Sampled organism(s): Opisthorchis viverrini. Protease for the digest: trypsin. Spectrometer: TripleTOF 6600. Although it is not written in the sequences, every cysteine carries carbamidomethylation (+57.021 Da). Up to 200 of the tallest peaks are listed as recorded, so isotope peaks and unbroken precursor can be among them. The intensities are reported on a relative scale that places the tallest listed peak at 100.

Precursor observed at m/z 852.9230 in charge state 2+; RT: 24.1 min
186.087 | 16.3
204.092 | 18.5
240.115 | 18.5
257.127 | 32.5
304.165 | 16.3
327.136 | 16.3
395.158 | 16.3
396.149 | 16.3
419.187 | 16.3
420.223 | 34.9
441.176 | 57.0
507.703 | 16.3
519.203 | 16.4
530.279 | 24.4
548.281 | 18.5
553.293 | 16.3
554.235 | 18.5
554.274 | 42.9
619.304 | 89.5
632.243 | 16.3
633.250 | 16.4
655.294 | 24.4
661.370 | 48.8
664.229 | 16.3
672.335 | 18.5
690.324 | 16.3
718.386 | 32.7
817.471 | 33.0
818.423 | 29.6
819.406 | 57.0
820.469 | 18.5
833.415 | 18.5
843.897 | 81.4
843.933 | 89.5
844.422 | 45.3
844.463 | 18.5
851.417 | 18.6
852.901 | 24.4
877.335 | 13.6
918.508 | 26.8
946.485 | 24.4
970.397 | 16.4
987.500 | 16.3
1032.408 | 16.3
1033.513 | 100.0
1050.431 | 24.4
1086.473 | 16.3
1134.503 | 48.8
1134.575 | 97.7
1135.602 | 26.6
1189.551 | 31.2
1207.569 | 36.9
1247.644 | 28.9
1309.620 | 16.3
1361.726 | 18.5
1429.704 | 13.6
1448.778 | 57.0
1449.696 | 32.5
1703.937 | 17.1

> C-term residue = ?
R, arginine.

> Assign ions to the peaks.
304.17 y2+ +ER | 419.19 y3+ +D | 619.30 y5+ +SI | 718.39 y6+ +V | 819.41 y7+ +T | 918.51 y8+ +V | 1033.51 y9+ +D | 1134.58 y10+ +T | 1247.64 y11+ +L | 257.13 b2+ +QQ | 672.34 b6+ | 327.14 b3-NH3+ | 441.18 b4-NH3+ | 655.29 b6-NH3+ | 843.93 precursor-H2O++ | 844.42 precursor-NH3++

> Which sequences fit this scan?
QQSNLTDVTVSIDER
Probability correct: 99%

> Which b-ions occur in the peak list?
b2 and b6.

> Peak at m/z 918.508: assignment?
You are looking at y8+ at m/z 918.508, which corresponds to the last 8 residues (VTVSIDER), charge 1+.

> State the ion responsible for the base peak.
m/z 1033.513, ion y9+, the last 9 residues (DVTVSIDER), charge 1+.